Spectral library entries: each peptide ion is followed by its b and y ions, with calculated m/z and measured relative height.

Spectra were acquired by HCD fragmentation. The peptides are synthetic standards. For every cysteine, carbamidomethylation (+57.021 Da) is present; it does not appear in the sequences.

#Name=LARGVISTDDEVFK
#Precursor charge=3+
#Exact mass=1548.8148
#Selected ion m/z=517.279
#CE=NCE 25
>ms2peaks
497.32 100 (b5)
610.40 67 (b6)
752.35 66 (y6)
940.43 62 (y8)
853.39 48 (y7)
637.32 26 (y5)
697.44 24 (b7)
427.20 16 (y7++)
294.18 14 (y2)
470.72 14 (y8++)
305.71 10 (b6++)
349.22 10 (b7++)
522.29 9 (y4)
249.16 8 (b5++)
147.11 7 (y1)
393.25 6 (y3)
718.87 6 (y13++)
798.48 3 (b8)
376.68 2 (y6++)
399.75 2 (b8++)
457.26 2 (b9++)
514.77 2 (b10++)
527.26 2 (y9++)
579.29 2 (b11++)
683.35 2 (y12++)
1053.51 2 (y9)
341.23 1 (b3)
913.51 1 (b9)
1157.58 1 (b11)
$$$$

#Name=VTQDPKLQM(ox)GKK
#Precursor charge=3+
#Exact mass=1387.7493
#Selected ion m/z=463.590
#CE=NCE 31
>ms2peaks
473.28 100 (y8++)
645.35 53 (y11++)
594.82 20 (y10++)
201.12 17 (b2)
530.79 12 (y9++)
945.55 10 (y8)
720.41 8 (y6)
147.11 7 (y1)
444.21 5 (b4)
424.75 4 (y7++)
607.32 4 (y5)
479.26 3 (y4)
332.23 2 (y3)
848.50 2 (y7)
1060.58 2 (y9)
$$$$

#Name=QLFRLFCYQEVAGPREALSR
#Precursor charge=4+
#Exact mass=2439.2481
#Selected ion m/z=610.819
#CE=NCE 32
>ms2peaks
592.82 100 (y11++)
733.71 78 (y18+++)
656.85 71 (y12++)
528.30 69 (y10++)
738.38 53 (y13++)
478.77 33 (y9++)
818.40 24 (y14++)
771.40 18 (y19+++)
948.48 18 (y16++)
443.25 14 (y8++)
175.12 8 (y1)
684.69 6 (y17+++)
242.15 4 (b2)
446.27 4 (y4)
575.31 4 (y5)
805.47 4 (b6)
891.93 4 (y15++)
965.50 4 (b7)
414.74 2 (y7++)
$$$$

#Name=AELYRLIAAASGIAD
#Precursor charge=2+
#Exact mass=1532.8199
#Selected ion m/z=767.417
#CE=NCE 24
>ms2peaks
1216.67 100 (b12)
205.08 55 (y2)
1072.61 52 (b10)
608.84 51 (b12++)
859.50 49 (b7)
665.38 47 (b13++)
1001.58 47 (b9)
536.81 42 (b10++)
462.22 41 (y5)
930.54 37 (b8)
533.26 29 (y6)
501.29 26 (b9++)
675.33 21 (y8)
700.90 21 (b14++)
1159.65 21 (b11)
1329.75 21 (b13)
604.29 19 (y7)
375.19 13 (y4)
580.33 13 (b11++)
318.17 10 (y3)
201.09 7 (b2)
465.77 7 (b8++)
746.42 7 (b6)
134.04 6 (y1)
529.30 6 (y11++)
633.34 6 (b5)
314.17 5 (b3)
788.41 2 (y9)
1057.60 2 (y11)
1220.66 2 (y12)
667.38 1 (y13++)
1333.75 1 (y13)
$$$$

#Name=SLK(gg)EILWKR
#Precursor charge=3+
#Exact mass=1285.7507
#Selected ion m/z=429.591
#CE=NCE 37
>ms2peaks
489.29 100 (y3)
602.38 66 (y4)
175.12 57 (y1)
715.46 46 (y5)
844.50 40 (y6)
303.21 33 (y2)
201.12 10 (b2)
443.26 8 (b3)
301.69 6 (y4++)
245.15 4 (y3++)
358.23 4 (y5++)
543.82 4 (y7++)
422.76 3 (y6++)
600.37 2 (y8++)
685.39 2 (b5)
$$$$

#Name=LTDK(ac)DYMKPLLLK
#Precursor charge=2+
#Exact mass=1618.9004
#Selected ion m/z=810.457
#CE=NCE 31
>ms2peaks
583.42 100 (y5)
703.39 78 (y11++)
1120.64 71 (y9)
147.11 67 (y1)
753.92 61 (y12++)
260.20 55 (y2)
645.88 47 (y10++)
1005.62 44 (y8)
842.55 42 (y7)
1405.78 33 (y11)
711.51 29 (y6)
1247.63 16 (b10)
373.28 15 (y3)
615.30 14 (b5)
215.14 13 (b2)
909.40 13 (b7)
1360.72 13 (b11)
1290.75 12 (y10)
500.27 10 (b4)
$$$$